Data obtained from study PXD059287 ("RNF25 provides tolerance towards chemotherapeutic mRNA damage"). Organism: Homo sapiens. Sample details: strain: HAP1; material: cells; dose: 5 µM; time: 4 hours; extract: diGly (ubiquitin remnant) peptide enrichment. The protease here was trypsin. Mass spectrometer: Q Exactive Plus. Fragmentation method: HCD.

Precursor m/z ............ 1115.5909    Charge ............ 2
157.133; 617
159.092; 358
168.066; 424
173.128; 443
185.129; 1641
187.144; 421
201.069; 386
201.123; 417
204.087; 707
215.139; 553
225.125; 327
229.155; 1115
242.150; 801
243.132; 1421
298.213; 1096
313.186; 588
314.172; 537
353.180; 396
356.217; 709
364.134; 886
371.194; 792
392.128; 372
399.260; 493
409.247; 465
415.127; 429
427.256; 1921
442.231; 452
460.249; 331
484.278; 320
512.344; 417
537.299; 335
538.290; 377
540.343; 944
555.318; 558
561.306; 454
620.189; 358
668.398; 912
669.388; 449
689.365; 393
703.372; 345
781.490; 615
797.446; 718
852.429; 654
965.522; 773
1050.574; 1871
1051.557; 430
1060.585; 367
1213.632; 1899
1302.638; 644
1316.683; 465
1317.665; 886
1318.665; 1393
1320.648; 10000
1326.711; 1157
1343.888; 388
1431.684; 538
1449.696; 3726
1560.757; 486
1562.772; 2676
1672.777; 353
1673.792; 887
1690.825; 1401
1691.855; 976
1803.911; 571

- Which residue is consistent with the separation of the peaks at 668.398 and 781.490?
  The gap is 113.092, which matches leucine or isoleucine (L/I), residue mass 113.084.

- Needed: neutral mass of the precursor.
  The neutral mass is 2229.167 Da, from (m/z − 1.00728) × 2.

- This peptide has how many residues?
  18 amino acid residues.

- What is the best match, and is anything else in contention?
  ALLELQLEPEELYQTFQR(+10.01) - secure

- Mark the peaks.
  a2 157.133
b2 185.129
internal-LE-CO 215.139
internal-LE-H2O 225.125
internal-LQ 242.150
internal-LE 243.132
b3 298.213
y2 313.186
internal-ELQ-H2O 353.180
internal-LLE 356.217
internal-ELQ 371.194
a4 399.260
b4-H2O 409.247
b4 427.256
y3 460.249
internal-LELQ 484.278
a5 512.344
b5 540.343
y4 561.306
b6 668.398
y5 689.365
b7 781.490
y6 852.429
y7 965.522
y10-H2O 1302.638
y10 1320.648
y11-H2O 1431.684
y11 1449.696
y12 1562.772
y13-NH3 1673.792
y13 1690.825
y14 1803.911

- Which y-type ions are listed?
  y2, y3, y4, y5, y6, y7, y10, y11, y12, y13 and y14.

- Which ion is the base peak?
  m/z 1320.648 is y10: the last 10 residues (PEELYQTFQR), charge 1+.

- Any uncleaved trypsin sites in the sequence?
  No missed sites.